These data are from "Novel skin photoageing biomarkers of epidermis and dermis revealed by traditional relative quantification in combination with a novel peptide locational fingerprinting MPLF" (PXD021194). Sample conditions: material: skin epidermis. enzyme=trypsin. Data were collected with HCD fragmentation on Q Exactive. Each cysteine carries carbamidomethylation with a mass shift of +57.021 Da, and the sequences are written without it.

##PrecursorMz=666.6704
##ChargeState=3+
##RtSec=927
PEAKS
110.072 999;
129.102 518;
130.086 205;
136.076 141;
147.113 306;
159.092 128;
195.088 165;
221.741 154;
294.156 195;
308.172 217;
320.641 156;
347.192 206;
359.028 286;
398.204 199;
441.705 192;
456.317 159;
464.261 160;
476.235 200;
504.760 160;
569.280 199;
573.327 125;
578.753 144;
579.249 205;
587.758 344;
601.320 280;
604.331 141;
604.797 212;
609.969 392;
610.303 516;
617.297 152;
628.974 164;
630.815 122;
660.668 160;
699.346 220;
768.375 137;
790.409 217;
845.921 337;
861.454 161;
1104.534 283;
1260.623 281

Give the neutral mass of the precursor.
Multiplying (m/z − 1.00728) by 3 gives a neutral mass of 1996.989 Da.

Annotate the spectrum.
147.11: y1 +K
347.19: y3 +AE
476.24: y4 +E
604.33: y5 +K
790.41: y6 +W
861.45: y7 +A
1104.53: y9 +NE
1260.62: y11 +GV
630.82: y11^2
699.35: y12^2 +H
845.92: y15^2 +GVH
609.97: y16^3 +H
628.97: y17^3 +G
308.17: b3 +LGH
464.26: b5 +GV
601.32: b6 +H
398.20: b8^2 +HG
504.76: b10^2 +VN
569.28: b11^2 +E
604.80: b12^2 +A
129.10: y1-18
130.09: y1-17
294.16: y5-17^2
573.33: a6
660.67: parent-18^3
195.09: int. GH
110.07: imm. H
159.09: imm. W
610.30: y16^3+i

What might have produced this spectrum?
{"LGHGVHHGVNEAWKEAEK": 0.99}